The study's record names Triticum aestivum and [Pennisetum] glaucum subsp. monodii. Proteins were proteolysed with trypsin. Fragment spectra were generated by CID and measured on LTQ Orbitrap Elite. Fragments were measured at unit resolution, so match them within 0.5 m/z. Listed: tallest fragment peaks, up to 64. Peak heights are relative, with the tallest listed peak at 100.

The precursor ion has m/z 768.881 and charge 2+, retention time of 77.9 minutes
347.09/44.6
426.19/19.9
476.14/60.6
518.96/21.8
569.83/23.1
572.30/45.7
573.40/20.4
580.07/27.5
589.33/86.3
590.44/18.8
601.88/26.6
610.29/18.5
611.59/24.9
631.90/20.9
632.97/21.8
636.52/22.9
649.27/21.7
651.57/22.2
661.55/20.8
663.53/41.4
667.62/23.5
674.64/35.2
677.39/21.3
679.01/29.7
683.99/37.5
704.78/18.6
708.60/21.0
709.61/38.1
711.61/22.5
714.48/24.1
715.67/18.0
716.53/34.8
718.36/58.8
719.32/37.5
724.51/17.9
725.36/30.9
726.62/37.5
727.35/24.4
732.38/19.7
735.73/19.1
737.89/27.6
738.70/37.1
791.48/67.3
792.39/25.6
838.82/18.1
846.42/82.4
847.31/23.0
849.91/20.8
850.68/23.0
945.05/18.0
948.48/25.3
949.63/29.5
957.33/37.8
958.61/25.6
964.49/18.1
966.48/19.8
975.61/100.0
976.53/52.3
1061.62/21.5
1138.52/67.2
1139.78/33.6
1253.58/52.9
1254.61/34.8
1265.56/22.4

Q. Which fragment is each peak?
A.
347.09,y3
476.14,y4
589.33,y5
718.36,y6
846.42,y7
975.61,y8
1138.52,y9
569.83,y9^2
1253.58,y10
683.99,y11^2
948.48,b8
1061.62,b9
590.44,y5 M+1
847.31,y7 M+1
976.53,y8 M+1
1254.61,y10 M+1

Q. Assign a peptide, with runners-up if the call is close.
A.
#1 VALDYEQELETAR (confidence 99%)

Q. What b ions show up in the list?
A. b8 and b9.

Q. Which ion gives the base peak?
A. The m/z 975.61 peak is y8, meaning the last 8 residues (EQELETAR), charge 1+.

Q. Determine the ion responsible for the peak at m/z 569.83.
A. m/z 569.83 is due to y9^2, that is, the last 9 residues (YEQELETAR), charge 2+.

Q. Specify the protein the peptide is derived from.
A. Actin (CFC21_048897, A0A9R1G252, Triticum aestivum), residues 253 to 265 (shared; other genes: 4).